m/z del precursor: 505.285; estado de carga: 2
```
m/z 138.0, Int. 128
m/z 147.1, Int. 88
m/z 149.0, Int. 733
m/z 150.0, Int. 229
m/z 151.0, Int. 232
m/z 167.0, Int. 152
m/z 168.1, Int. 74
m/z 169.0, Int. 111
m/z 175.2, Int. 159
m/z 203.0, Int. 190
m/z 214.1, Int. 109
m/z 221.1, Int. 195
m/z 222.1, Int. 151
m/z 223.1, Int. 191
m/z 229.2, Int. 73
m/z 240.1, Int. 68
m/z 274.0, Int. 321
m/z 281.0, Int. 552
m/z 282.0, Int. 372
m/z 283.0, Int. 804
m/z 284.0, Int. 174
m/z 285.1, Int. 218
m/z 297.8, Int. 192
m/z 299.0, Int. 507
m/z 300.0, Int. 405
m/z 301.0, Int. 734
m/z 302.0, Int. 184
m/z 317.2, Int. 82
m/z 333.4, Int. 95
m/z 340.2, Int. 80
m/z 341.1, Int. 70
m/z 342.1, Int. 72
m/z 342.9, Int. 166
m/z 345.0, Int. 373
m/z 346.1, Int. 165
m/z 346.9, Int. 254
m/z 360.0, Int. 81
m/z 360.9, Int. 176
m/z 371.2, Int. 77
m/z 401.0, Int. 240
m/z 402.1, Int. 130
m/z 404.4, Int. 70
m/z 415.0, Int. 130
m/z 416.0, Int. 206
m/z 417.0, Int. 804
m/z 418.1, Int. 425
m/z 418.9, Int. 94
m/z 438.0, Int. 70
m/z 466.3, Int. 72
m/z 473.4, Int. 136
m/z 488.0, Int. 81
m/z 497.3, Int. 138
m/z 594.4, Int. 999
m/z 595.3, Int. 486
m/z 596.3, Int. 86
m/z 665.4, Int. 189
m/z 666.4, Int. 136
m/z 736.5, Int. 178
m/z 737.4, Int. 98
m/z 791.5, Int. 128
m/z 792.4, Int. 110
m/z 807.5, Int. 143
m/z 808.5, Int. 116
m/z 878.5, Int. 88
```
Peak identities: 147.1 y1 | 497.3 y4 | 594.4 y5 | 297.8 y5++ | 665.4 y6 | 333.4 y6++ | 736.5 y7 | 807.5 y8 | 404.4 y8++ | 878.5 y9 | 203.0 b2 | 274.0 b3 | 345.0 b4 | 416.0 b5 | 285.1 y2-H2O | 175.2 a2 | 317.2 a4 | 595.3 y5 13C | 737.4 y7 13C
First choice: MAAAAPPPRK (very strong, 99%)
PTMs: none; Calculated monoisotopic mass: 1008.5539 Da; Explained intensity: 30%; Protein match: Periaxin (Prx, O55103); Residues: 207-216; Measured neutral mass: 1008.555 Da; Order not shown by the fragments: P7-R9

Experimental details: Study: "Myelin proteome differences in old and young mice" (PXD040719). Taxonomy: Mus musculus. Conditions of this sample: strain: C57BL/6J; material: sciatic nerve myelin fraction (pooled nerves); extract: myelin isolated by sucrose gradient ultracentrifugation. Cleaved with trypsin. The instrument in this experiment was Orbitrap Fusion Lumos; ions were fragmented by HCD. MS2 resolution: low (0.5 m/z tolerance).